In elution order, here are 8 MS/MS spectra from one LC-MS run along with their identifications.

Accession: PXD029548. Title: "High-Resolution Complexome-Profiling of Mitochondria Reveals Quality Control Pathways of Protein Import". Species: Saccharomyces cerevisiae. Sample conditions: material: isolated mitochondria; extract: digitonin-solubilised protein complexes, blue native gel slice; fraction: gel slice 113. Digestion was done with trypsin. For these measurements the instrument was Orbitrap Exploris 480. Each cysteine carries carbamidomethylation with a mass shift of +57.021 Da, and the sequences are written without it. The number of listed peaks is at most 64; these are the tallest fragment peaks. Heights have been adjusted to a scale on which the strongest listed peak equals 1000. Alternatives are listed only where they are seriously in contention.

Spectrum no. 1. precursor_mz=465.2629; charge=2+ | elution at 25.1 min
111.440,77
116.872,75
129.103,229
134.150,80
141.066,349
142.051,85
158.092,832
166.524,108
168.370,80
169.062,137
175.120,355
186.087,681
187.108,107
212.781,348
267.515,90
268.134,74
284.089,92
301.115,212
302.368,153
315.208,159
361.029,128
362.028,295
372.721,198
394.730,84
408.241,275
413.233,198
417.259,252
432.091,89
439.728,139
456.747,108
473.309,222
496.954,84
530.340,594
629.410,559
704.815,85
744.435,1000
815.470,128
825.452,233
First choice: NADVLNKR (prob. 0.99)
Ion assignments: y1 +R 175.120 | y3 +NK 417.259 | y4 +L 530.340 | y5 +V 629.410 | y5++ 315.208 | y6 +D 744.435 | y6++ 372.721 | y7 +A 815.470 | y7++ 408.241 | b2 +NA 186.087 | b3 +D 301.115 | b2-NH3 169.062 | b3-NH3 284.089 | a2 158.092 | p-NH3++ 456.747

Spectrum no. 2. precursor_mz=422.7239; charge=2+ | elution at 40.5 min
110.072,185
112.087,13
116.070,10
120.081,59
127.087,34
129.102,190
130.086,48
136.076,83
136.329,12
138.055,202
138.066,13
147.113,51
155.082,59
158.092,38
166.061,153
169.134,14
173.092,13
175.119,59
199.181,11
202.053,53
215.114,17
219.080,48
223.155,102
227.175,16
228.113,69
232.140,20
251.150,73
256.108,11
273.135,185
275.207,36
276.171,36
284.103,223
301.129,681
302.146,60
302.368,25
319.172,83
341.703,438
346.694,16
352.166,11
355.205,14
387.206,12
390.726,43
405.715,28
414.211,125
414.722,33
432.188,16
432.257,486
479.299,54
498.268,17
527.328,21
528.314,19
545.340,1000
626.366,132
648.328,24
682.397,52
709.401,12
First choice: AM(ox)FGFKK (prob. 0.90)
Ion assignments: y1 +K 147.113 | y2 +K 275.207 | y4 +GF 479.299 | y5 +F 626.366 | y6++ +M(ox) 387.206 | b2 +AM(ox) 219.080 | y1-H2O 129.102 | y1-NH3 130.086 | y6-CH4SO 709.401 | y6-CH4SO++ 355.205 | b2-CH4SO 155.082 | p-CH4SO++ 390.726 | p-NH3++ 414.211 | Imm-F 120.081

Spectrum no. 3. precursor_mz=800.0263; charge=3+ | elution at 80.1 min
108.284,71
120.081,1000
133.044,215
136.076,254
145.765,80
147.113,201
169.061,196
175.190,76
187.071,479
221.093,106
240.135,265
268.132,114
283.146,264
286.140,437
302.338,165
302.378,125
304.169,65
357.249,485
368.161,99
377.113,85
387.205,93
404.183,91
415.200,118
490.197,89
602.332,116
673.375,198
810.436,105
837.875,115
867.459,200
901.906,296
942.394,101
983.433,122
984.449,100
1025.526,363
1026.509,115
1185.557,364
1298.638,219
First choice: EGVFYGACSELCGTGHANMPIK (prob. 0.99)
Ion assignments: y1 +K 147.113 | y3 +PI 357.249 | y5 +NM 602.332 | y6 +A 673.375 | y7 +H 810.436 | y8 +G 867.459 | y10 +GT 1025.526 | y11 +C 1185.557 | y12 +L 1298.638 | y15++ +CSE 837.875 | y17++ +GA 901.906 | y18++ +Y 983.433 | b2 +EG 187.071 | b3 +V 286.140 | b2-H2O 169.061 | b3-H2O 268.132 | b4-H2O 415.200 | internal-YG 221.093 | internal-GVF 304.169 | internal-FYG 368.161 | internal-CSE 377.113 | internal-CSEL 490.197 | Imm-F 120.081 | Imm-C(cam) 133.044 | Imm-Y 136.076

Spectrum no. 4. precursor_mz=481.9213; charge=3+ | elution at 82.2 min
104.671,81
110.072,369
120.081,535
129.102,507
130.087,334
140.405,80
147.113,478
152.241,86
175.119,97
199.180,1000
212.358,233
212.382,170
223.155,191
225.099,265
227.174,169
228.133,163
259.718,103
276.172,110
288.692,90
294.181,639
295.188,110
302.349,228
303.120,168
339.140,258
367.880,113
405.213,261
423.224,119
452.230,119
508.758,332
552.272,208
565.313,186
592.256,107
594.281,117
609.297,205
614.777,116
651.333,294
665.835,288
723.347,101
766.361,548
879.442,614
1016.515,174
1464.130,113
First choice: LLNSHIDLDEFK (prob. 0.99)
Ion assignments: y1 +K 147.113 | y2 +F 294.181 | y3 +E 423.224 | y5 +LD 651.333 | y6 +D 766.361 | y7 +I 879.442 | y8 +H 1016.515 | y8++ 508.758 | y9++ +S 552.272 | y10++ +N 609.297 | y11++ +L 665.835 | b2 +LL 227.174 | b5 +NSH 565.313 | y1-H2O 129.102 | y1-NH3 130.087 | y2-H2O 276.172 | y3-H2O 405.213 | a2 199.180 | internal-SH 225.099 | internal-LN 228.133 | internal-NSH 339.140 | Imm-H 110.072 | Imm-F 120.081

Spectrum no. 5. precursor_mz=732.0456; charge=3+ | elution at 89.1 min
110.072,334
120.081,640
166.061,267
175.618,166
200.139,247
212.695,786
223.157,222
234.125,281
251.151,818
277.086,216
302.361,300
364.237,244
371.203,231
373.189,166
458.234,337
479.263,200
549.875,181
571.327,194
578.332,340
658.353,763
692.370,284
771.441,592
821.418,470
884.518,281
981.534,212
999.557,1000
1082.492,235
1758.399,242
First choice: IHIDVNEM(ox)NIDLLSISSHK (prob. 0.99)
Ion assignments: y3 +SHK 371.203 | y4 +S 458.234 | y5 +I 571.327 | y6 +S 658.353 | y7 +L 771.441 | y8 +L 884.518 | y9 +D 999.557 | b2 +IH 251.151 | b3 +I 364.237 | b4 +D 479.263 | b5 +V 578.332 | b6 +N 692.370 | b7 +E 821.418 | b9 +M(ox)N 1082.492 | y9-H2O 981.534 | a2 223.157 | internal-EM(ox) 277.086 | Imm-H 110.072

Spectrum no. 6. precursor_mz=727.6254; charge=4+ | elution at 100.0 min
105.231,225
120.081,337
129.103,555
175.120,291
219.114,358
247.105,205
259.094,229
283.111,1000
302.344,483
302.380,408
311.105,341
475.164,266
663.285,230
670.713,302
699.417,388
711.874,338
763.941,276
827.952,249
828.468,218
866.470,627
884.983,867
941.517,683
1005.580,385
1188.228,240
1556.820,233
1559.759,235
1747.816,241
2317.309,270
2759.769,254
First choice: M(ox)YSEEEIKINEQLETLRPEILSAR (prob. 0.90)
Ion assignments: y1 +R 175.120 | y12++ 699.417 | y14++ +EQ 827.952 | y15++ +N 884.983 | y16++ +I 941.517 | y17++ +K 1005.580 | y17+++ 670.713 | y22+++ 866.470 | b2 +M(ox)Y 311.105 | b13-CH4SO 1559.759 | a2 283.111 | internal-EE 259.094 | internal-SEEE 475.164

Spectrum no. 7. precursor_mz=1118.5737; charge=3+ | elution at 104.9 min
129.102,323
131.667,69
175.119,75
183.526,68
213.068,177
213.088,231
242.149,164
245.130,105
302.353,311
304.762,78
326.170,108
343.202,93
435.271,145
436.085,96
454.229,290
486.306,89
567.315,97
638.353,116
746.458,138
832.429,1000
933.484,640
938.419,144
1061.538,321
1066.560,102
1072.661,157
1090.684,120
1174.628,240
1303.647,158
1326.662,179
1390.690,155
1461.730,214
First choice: FLKPFISSDQYPDLQIASELQTPNGEFIR (prob. 0.90)
Ion assignments: y1 +R 175.119 | y3 +FI 435.271 | y7 832.429 | y8 +T 933.484 | y9 +Q 1061.538 | y10 +L 1174.628 | y11 +E 1303.647 | y12 +S 1390.690 | y13 +A 1461.730 | b4 486.306 | b6 +FI 746.458 | b11 1326.662 | internal-PD 213.088 | internal-LQ 242.149 | internal-PF 245.130 | internal-PDL 326.170 | internal-PDLQ 454.229 | internal-PDLQI 567.315 | internal-PDLQIA 638.353

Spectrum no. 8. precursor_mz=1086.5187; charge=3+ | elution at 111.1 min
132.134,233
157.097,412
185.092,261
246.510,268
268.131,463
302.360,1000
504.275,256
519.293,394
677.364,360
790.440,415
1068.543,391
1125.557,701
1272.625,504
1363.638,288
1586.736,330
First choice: SPTFVGDLTM(ox)AHEGIVGGAEFGYDISAGSISR (prob. 0.90)
Ion assignments: y5 519.293 | y7 +SA 677.364 | y8 +I 790.440 | y10 +YD 1068.543 | y11 +G 1125.557 | y12 +F 1272.625 | y16 1586.736 | y27++ 1363.638 | b2 +SP 185.092 | b3-H2O 268.131 | a2 157.097